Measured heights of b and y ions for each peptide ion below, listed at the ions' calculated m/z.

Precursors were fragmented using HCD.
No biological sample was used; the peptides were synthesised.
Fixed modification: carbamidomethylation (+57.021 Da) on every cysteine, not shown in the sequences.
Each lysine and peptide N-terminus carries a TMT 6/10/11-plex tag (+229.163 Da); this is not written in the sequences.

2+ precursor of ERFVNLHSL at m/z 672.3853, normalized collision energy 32
110.0706(0.30) "imm(H)",219.1339(0.04) "y2",
356.1928(0.18) "y3",359.2128(0.03) "b1",
438.2505(0.10) "b5^2",469.2769(0.02) "y4",
494.7925(0.19) "b6^2",515.3139(0.03) "b2",
563.3220(1.00) "b7^2",583.3198(0.03) "y5",
606.8380(0.52) "b8^2",662.3823(0.01) "b3",
761.4507(0.03) "b4",875.4937(0.08) "b5",
985.5578(0.02) "y8",988.5778(0.22) "b6",
1125.6366(0.02) "b7"

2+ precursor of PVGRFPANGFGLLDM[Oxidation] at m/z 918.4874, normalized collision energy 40
166.0532(0.26) "y1",281.0802(0.32) "y2",
394.1642(0.05) "y3",426.2914(0.17) "b2",
483.3128(0.09) "b3",534.8112(0.10) "b8^2",
563.3220(0.19) "b9^2",636.8561(0.30) "b10^2",
639.4139(0.10) "b4",665.3669(1.00) "b11^2",
721.9089(0.32) "b12^2",778.4510(0.04) "b13^2",
786.4824(0.04) "b5",835.9644(0.20) "b14^2",
954.5723(0.06) "b7",1068.6152(0.09) "b8",
1125.6366(0.06) "b9",1329.7266(0.12) "b11"

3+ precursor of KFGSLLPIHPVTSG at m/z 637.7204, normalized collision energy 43
163.0713(0.04) "y2",264.1190(0.06) "y3",
294.2177(0.03) "b1^2",367.7519(0.01) "b2^2",
396.2626(0.02) "b3^2",439.7787(0.29) "b4^2",
460.2402(0.03) "y5",496.3207(0.66) "b5^2",
552.8627(1.00) "b6^2",587.4281(0.04) "b1",
601.3891(0.12) "b7^2",657.9311(0.10) "b8^2",
734.4965(0.01) "b2",791.5180(0.01) "b3",
878.5500(0.05) "b4",991.6341(0.08) "b5",
1104.7181(0.10) "b6",1314.8550(0.02) "b8"